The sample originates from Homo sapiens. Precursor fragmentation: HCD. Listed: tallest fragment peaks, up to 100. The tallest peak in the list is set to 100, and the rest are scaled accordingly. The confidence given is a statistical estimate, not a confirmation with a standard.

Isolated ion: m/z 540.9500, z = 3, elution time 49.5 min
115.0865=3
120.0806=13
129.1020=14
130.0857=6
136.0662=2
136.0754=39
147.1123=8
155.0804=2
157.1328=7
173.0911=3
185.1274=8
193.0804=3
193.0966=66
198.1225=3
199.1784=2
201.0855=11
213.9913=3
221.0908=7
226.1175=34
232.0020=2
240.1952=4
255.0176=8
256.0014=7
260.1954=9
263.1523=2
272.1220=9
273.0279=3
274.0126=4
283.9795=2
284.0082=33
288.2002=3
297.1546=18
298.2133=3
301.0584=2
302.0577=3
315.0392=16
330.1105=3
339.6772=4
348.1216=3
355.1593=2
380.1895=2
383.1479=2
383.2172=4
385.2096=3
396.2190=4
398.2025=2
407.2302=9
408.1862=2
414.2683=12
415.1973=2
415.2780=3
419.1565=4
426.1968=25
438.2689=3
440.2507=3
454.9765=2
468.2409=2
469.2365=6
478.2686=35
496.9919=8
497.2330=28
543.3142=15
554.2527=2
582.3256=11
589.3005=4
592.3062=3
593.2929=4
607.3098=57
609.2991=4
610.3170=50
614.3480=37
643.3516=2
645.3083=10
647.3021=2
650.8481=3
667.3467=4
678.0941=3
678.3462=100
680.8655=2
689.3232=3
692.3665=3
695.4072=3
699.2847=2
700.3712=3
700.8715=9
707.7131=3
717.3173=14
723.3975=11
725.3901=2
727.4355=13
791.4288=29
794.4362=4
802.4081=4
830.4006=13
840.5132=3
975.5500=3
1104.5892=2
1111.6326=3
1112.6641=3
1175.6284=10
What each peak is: y1 +K 147.1123 | y2 +L 260.1954 | y3 +M[+15.9949] 407.2302 | y4 +A 478.2686 | y5 +E 607.3098 | y6 +A 678.3462 | y6++ 339.6772 | y7 +L 791.4288 | y7++ 396.2190 | y9 +AL 975.5500 | y10 +E 1104.5892 | y11 +A 1175.6284 | y13++ +PQ 700.8715 | b2 +GY 221.0908 | b7 717.3173 | b8 +L 830.4006 | y1-H2O 129.1020 | y1-NH3 130.0857 | y4-CH4SO 414.2683 | y5-CH4SO 543.3142 | y5-H2O 589.3005 | y6-CH4SO 614.3480 | y7-CH4SO 727.4355 | y8-CH4SO 840.5132 | y11-CH4SO 1111.6326 | y13-NH3++ 692.3665 | a2 193.0966 | a7 689.3232 | a8 802.4081 | int AL-CO 157.1328 | int AE-CO 173.0911 | int AL 185.1274 | int PQ-CO 198.1225 | int AE 201.0855 | int PQ 226.1175 | int AEA 272.1220 | int PQA 297.1546 | int ALL 298.2133 | int EAM[+15.9949]-H2O 330.1105 | int EAM[+15.9949] 348.1216 | int AEAL 385.2096 | int AEAM[+15.9949] 419.1565 | int PQAE 426.1968 | int PQAEA 497.2330 | int PQAEAL 610.3170 | Y immonium 136.0754
Suggested sequence: GYPQAEALLAEAM[+15.9949]LK
Confidence: fairly high, 90%
Chemical formula: C72H117N17O23S | Calculated mass: 1619.8229 Da | Share of listed intensity explained: 76% | Cleavages seen: 12 of 14 | Protein: Endophilin-A1 (SH3GL2, Q99962) | Protein positions: 85-99 | Residues the ladder does not order: G1-Y2, P3-Q4